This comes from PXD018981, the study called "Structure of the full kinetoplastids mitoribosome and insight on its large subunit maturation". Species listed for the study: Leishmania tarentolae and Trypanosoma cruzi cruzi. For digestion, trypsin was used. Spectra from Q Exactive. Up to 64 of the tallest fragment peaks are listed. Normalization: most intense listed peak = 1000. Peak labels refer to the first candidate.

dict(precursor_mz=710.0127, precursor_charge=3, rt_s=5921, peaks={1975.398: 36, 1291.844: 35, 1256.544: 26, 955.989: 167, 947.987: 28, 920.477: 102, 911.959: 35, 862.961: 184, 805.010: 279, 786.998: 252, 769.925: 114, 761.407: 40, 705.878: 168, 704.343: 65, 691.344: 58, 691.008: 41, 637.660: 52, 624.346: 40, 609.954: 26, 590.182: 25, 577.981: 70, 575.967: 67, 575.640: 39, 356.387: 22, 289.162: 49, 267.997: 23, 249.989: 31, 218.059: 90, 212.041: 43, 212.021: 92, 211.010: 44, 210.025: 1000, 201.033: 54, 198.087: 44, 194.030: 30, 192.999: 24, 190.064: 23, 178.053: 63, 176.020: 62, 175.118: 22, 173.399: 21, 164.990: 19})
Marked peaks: 175.118 y1+, 289.162 y2+, 624.346 y10++, 705.878 y11++, 769.925 y12++, 862.961 y14++, 920.477 y15++, 955.989 y16++, 637.660 y16+++, 691.008 y17+++, 218.059 b2+, 590.182 b6+, 761.407 y12-NH3++, 911.959 y15-NH3++, 190.064 a2+, 704.343 precursor-NH3+++, 691.344 y17+++ 13C
Putative peptide: GC(cam)ADGEKYQFTALLRENR - 0.90
Mods: carbamidomethylation on C2
Molecular formula: C90H142N28O30S
Precursor mass error: -0.2 ppm
Matched intensity: 34%
Precursor neutral mass: 2127.016 Da
Order taken from the database: G5-E6, Q9-E16